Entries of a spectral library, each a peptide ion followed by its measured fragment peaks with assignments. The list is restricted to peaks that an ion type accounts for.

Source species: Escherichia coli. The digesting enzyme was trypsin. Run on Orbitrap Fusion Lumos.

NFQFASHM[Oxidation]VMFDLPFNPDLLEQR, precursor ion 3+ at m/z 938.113
1228.632[100] (y_10)
870.469[93] (y_7)
658.389[40] (y_5)
984.512[38] (y_8)
217.134[26] (int(PF-CO))
1131.582[25] (y_9)
234.124[25] (a_2)
303.178[25] (y_2)
359.172[24] (int(PFN))
1078.479[19] (b_9)
245.129[18] (int(PF))
390.177[15] (b_3)
1471.615[15] (b_12)
262.119[14] (b_2)
979.410[13] (b_8)
1407.619[13] (b_12-CH4SO)
773.417[10] (y_6)
432.221[10] (y_3)
394.144[10] (int(MFD))
545.304[9] (y_4)
614.821[9] (y_10^2)
1210.517[9] (b_10 M+1)
1209.521[8] (b_10)
435.738[8] (y_7^2)
1584.698[7] (b_13)
175.119[7] (y_1)
1520.698[7] (b_13-CH4SO)
1211.607[6] (y_10-NH3)
915.413[6] (b_8-CH4SO)
832.375[6] (b_7)
1014.480[6] (b_9-CH4SO)
967.488[6] (y_8-NH3)
263.103[6] (int(FD))
326.171[6] (int(DLP))
1341.716[5] (y_11)
537.246[5] (b_4)
490.209[5] (b_8^2)
1145.522[4] (b_10-CH4SO)
539.743[4] (b_9^2)
276.135[4] (int(FQ))
1456.745[4] (y_12)
213.087[4] (int(PD))
814.365[4] (b_7-H2O)
853.445[4] (y_7-NH3)
286.151[3] (y_2-NH3)
471.202[3] (int(SHM[Oxidation]V))
756.390[3] (y_6-NH3)
443.171[3] (int(ASHM[Oxidation]))
804.380[3] (a_7)
373.151[3] (b_3-NH3)
571.252[3] (int(PFNPD))
1050.481[3] (a_9)
606.308[3] (y_10-NH3^2)
1192.491[2] (b_10-NH3)
Confidence in the match: 0.99

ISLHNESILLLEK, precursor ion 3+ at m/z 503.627
201.123[100] (b_2)
129.102[44] (y_1-H2O)
598.337[37] (y_10^2)
147.113[25] (y_1)
389.239[24] (y_3)
615.407[19] (y_5)
258.145[19] (y_2-H2O)
694.352[19] (b_6)
698.396[18] (y_12^2)
763.372[17] (b_7-H2O)
173.128[16] (a_2)
894.466[15] (b_8)
781.382[14] (b_7)
276.155[14] (y_2)
217.133[13] (b_4-H2O^2)
130.086[12] (y_1-NH3)
1058.606[12] (y_9)
347.680[9] (b_6^2)
876.459[9] (b_8-H2O)
548.287[8] (b_5-NH3)
Confidence in the match: 0.99

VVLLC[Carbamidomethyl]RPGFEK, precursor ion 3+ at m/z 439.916
171.149[100] (a_2)
893.429[58] (y_7)
560.302[54] (y_9^2)
503.761[42] (y_8^2)
199.181[41] (int(LL-CO))
1006.514[34] (y_8)
199.144[31] (b_2)
147.113[24] (y_1)
130.086[20] (y_1-NH3)
185.165[20] (int(VL-CO))
129.102[18] (y_1-H2O)
577.298[16] (y_5)
258.145[14] (y_2-H2O)
447.219[13] (y_7^2)
213.160[10] (int(VL))
543.307[10] (int(LLC[Carbamidomethyl]R))
733.398[8] (y_6)
120.081[8] (Imm-F)
609.837[8] (y_10^2)
276.155[7] (y_2)
227.176[7] (int(LL))
430.223[7] (int(LC[Carbamidomethyl]R))
875.419[6] (y_7-H2O)
876.406[6] (y_7-NH3)
317.139[5] (int(C[Carbamidomethyl]R))
431.192[5] (int(PGFE))
133.043[4] (Imm-C(cam))
988.503[4] (y_8-H2O)
1119.598[3] (y_9)
494.756[3] (y_8-H2O^2)
989.493[3] (y_8-NH3)
559.289[3] (y_5-H2O)
423.224[2] (y_3)
551.792[2] (y_9-NH3^2)
302.150[2] (int(PGF))
Confidence in the match: 0.99

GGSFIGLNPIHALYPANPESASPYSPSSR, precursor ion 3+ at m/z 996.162
793.383[100] (y_7)
1264.581[81] (y_12)
1038.485[54] (y_10)
880.415[53] (y_8)
1441.767[33] (b_14 M+1)
1440.765[32] (b_14)
283.140[32] (int(PAN))
1546.712[29] (y_15)
1277.699[23] (b_13)
951.454[23] (y_9)
446.236[20] (y_4)
1164.616[18] (b_12)
1167.527[17] (y_11)
227.103[17] (int(PE))
695.387[13] (int(PIHALY))
1378.623[12] (y_13)
533.268[12] (y_5)
169.097[11] (int(PA))
532.325[11] (int(PIHAL))
1093.579[11] (b_11)
314.135[9] (int(PES))
429.209[9] (y_4-NH3)
1722.891[9] (b_17)
175.119[9] (y_1)
321.155[9] (a_4)
199.108[9] (int(PE-CO))
331.140[9] (b_4-H2O)
1412.771[8] (a_14)
632.794[8] (y_12^2)
419.241[8] (int(PIHA))
1076.556[8] (b_11-NH3)
1449.659[8] (y_14)
349.151[7] (b_4)
696.331[7] (y_6)
472.204[7] (int(PESAS))
446.202[7] (int(YPAN))
485.250[6] (int(HALY))
1246.571[6] (y_12-H2O)
296.124[6] (int(PES-H2O))
212.103[5] (int(NP))
623.789[5] (y_12-H2O^2)
516.242[5] (y_5-NH3)
1709.778[5] (y_16)
1065.580[5] (a_11)
348.203[5] (int(PIH))
1149.517[5] (y_11-H2O)
1020.475[4] (y_10-H2O)
322.187[4] (int(IHA))
509.236[4] (int(PANPE))
385.172[4] (int(PESA))
1249.704[4] (a_13)
1608.855[4] (b_16)
202.082[4] (b_3)
285.156[4] (int(GLN))
1136.623[4] (a_12)
209.103[4] (int(HA))
746.384[4] (b_8)
1529.689[4] (y_15-NH3)
228.135[3] (int(LN))
Confidence in the match: 0.99

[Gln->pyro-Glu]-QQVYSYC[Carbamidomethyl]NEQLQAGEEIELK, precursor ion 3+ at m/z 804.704
212.103[100] (a_2)
311.171[75] (a_3)
339.166[74] (b_3)
240.098[67] (b_2)
888.465[48] (y_8)
817.428[45] (y_7)
187.071[27] (int(GE))
1016.524[23] (y_9)
999.497[22] (y_9-NH3)
1129.606[22] (y_10)
258.109[22] (int(EQ))
260.197[20] (y_2)
631.366[16] (y_5)
275.081[13] (int(C[Carbamidomethyl]N))
389.239[13] (y_3)
404.123[11] (int(C[Carbamidomethyl]NE))
502.230[11] (b_4)
502.323[10] (y_4)
734.314[10] (b_6-H2O)
251.103[9] (int(YS))
532.181[9] (int(C[Carbamidomethyl]NEQ))
371.229[8] (y_3-H2O)
223.108[8] (int(YS-CO))
387.151[8] (int(AGEE))
316.114[7] (int(GEE))
241.082[7] (int(EE-H2O))
243.134[7] (int(EI))
571.251[7] (b_5-H2O)
242.150[6] (int(QL))
215.139[6] (int(EI-CO))
1240.640[6] (y_11-NH3)
159.076[6] (int(GE-CO))
499.761[6] (y_9-H2O^2)
259.092[6] (int(EE))
222.087[5] (b_2-H2O)
372.150[5] (int(NEQ))
Confidence in the match: 0.99